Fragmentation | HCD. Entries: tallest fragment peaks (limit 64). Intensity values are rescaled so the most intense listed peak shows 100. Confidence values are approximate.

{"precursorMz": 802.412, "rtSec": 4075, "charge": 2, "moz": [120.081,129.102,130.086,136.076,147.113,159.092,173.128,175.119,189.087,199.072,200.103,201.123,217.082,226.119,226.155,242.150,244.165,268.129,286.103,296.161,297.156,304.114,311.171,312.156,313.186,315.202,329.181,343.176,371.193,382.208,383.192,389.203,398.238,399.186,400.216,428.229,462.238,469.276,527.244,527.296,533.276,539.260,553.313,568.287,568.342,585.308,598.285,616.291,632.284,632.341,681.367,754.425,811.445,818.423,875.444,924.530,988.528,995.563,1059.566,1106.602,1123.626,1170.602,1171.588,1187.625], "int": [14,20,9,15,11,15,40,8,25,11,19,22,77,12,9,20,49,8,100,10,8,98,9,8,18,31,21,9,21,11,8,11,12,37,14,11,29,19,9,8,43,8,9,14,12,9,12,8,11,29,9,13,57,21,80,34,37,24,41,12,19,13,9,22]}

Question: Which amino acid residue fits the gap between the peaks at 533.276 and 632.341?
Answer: The residue matching the gap of 99.065 is valine (V), residue mass 99.068.

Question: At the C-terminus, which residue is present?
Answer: Lysine, symbol K.

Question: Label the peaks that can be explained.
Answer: 129.102 -> y1-H2O | 130.086 -> y1-NH3 | 147.113 -> y1 | 159.092 -> imm. W | 173.128 -> internal SI-CO | 189.087 -> a2 | 199.072 -> b2-H2O | 200.103 -> internal QA | 201.123 -> internal SI | 217.082 -> b2 | 226.155 -> y2-H2O | 242.150 -> internal IQ | 244.165 -> y2 | 286.103 -> b3-H2O | 304.114 -> b3 | 311.171 -> internal SIQ-H2O | 313.186 -> internal IQA | 315.202 -> y3 | 329.181 -> internal SIQ | 343.176 -> internal GWV | 398.238 -> y4-CH4SO | 399.186 -> b4-H2O | 400.216 -> internal SIQA | 428.229 -> internal ALGW | 462.238 -> y4 | 469.276 -> y5-CH4SO | 527.244 -> b5-H2O | 533.276 -> y5 | 568.342 -> y6-CH4SO | 598.285 -> b6-H2O | 616.291 -> b6 | 632.341 -> y6 | 754.425 -> y7-CH4SO | 811.445 -> y8-CH4SO | 818.423 -> y7 | 875.444 -> y8 | 924.530 -> y9-CH4SO | 988.528 -> y9 | 995.563 -> y10-CH4SO | 1059.566 -> y10 | 1123.626 -> y11-CH4SO | 1170.602 -> y11-NH3 | 1187.625 -> y11

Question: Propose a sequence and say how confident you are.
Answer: SESIQALGWVAM(ox)APK 99%

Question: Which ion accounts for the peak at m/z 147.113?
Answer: m/z: 147.113 | Ion: y1 | Description: the last residue (K), charge 1+

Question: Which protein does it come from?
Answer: Adenylyl cyclase-associated protein 1 (CAP1, Q01518), residues 135 to 149.

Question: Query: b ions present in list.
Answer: b2, b3 and b6.